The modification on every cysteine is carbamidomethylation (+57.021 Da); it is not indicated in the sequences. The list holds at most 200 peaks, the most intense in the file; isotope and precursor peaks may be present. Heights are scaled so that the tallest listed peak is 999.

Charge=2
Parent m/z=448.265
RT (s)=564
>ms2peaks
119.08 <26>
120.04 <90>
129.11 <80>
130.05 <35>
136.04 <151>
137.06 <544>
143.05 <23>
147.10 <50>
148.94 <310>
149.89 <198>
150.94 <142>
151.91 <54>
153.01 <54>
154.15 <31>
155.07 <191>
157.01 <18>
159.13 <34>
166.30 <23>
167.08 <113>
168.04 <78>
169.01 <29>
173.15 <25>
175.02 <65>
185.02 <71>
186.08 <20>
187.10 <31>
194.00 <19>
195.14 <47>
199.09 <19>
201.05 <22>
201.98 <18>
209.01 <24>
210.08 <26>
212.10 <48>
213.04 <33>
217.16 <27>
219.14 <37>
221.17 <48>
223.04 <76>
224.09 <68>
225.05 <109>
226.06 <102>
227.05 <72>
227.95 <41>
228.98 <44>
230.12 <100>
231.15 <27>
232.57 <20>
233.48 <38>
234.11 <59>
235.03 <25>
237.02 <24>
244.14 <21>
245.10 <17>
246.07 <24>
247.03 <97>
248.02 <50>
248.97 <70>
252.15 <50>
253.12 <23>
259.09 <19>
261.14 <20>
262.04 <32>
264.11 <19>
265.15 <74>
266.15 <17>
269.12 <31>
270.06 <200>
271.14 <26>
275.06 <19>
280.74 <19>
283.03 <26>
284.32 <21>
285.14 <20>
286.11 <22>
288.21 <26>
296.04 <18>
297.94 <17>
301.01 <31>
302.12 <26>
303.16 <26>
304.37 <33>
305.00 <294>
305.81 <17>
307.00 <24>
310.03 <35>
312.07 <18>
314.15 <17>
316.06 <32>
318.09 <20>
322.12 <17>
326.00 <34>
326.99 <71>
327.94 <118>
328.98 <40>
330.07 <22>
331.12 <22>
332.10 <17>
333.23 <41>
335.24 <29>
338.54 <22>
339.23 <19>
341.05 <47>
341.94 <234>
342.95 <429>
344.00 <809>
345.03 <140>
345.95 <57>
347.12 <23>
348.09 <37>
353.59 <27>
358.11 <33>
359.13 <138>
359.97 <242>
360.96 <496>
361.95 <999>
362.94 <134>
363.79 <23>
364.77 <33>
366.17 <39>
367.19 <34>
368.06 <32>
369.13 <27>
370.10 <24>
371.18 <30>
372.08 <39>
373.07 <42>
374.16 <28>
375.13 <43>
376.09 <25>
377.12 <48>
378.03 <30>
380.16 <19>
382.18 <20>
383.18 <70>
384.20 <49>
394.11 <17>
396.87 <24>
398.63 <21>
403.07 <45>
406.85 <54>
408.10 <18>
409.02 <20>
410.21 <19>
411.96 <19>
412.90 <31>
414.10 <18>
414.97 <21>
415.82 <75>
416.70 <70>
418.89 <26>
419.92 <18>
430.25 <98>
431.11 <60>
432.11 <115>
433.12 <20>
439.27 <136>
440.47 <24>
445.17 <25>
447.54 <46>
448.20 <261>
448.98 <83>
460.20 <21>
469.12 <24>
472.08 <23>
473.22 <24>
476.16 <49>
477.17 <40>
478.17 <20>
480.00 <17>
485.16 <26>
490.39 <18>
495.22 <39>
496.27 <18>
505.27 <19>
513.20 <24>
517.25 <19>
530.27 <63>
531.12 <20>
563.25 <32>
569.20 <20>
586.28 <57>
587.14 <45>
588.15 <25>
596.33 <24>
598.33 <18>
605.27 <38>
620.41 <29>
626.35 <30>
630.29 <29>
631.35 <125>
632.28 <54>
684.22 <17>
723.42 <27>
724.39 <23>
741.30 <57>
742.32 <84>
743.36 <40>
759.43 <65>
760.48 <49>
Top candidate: K(+8)QTFIDK(+8), probability 99%
Modified residues: a heavy SILAC label on K1 and a heavy SILAC label on K7
Formula: C28[13C]12H66N6[15N]4O12
Explained intensity: 13%
Backbone bonds with an ion: 4 of 6
Organism: Saccharomyces cerevisiae
Measured neutral mass: 894.515 Da
Order not fixed by the main ion series: K1-Q2, T3-F4
Peak assignments:
* 155.07 = y1
* 270.06 = y2
* 383.18 = y3
* 631.35 = y5
* 265.15 = b2
* 626.35 = b5
* 137.06 = y1-H2O
* 742.32 = y6-NH3
* 247.03 = b2-H2O
* 439.27 = precursor-H2O++
* 120.04 = imm F
* 632.28 = y5 isotope
* 743.36 = y6-NH3 isotope

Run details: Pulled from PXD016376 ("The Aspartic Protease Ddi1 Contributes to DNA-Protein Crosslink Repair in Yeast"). Sample species: Saccharomyces cerevisiae. Sample details: material: chromatin fraction. Peptides were generated by digestion with trypsin. For these measurements the instrument was Orbitrap Fusion and fragmentation was done by HCD. The fragment scans are low resolution (about ±0.5 m/z).